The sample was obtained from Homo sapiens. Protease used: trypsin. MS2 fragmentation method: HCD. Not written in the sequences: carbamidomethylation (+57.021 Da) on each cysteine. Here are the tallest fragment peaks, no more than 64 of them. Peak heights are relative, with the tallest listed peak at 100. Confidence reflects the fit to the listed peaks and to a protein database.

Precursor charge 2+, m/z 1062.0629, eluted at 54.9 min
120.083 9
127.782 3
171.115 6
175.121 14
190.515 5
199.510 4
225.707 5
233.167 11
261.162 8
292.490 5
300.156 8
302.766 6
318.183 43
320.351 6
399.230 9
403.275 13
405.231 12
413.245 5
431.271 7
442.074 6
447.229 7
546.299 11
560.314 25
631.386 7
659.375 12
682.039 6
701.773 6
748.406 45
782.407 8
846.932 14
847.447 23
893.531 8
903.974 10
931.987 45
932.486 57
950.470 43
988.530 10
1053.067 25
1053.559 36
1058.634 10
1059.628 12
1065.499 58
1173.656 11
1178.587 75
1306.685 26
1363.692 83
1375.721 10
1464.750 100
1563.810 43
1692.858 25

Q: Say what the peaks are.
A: y1 +R 175.121; y3 +VM 405.231; y6 +TLE 748.406; y8 +SD 950.470; y9 +D 1065.499; y10 +L 1178.587; y11 +K 1306.685; y12 +G 1363.692; y13 +T 1464.750; y14 +V 1563.810; y14^2+ 782.407; y15 +E 1692.858; y15^2+ 846.932; y17^2+ +GL 931.987; y18^2+ +L 988.530; b2 +FL 261.162; b3 +G 318.183; b4 +L 431.271; b5 +E 560.314; b6 +V 659.375; b10 1058.634; b11 +D 1173.656; b13 +SD 1375.721; a2 233.167; a4 403.275; a6 631.386; p-H2O^2+ 1053.067; p-NH3^2+ 1053.559; internal-LG 171.115; internal-GLE 300.156; internal-LGLE 413.245; imm F 120.083; y17^2+ M+1 932.486; b10 M+1 1059.628

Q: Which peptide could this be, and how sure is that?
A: FLGLEVTGKLDSDTLEVMR
Confidence in the match: 99%

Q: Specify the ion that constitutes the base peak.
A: The signal at m/z 1464.750 is annotated y13: the last 13 residues (TGKLDSDTLEVMR), charge 1+.

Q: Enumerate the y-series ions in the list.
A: y1, y3, y6, y8, y9, y10, y11, y12, y13, y14, y15, y17 and y18.

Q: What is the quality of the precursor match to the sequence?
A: Error in ppm: +6.2 (calculated m/z 1062.0563).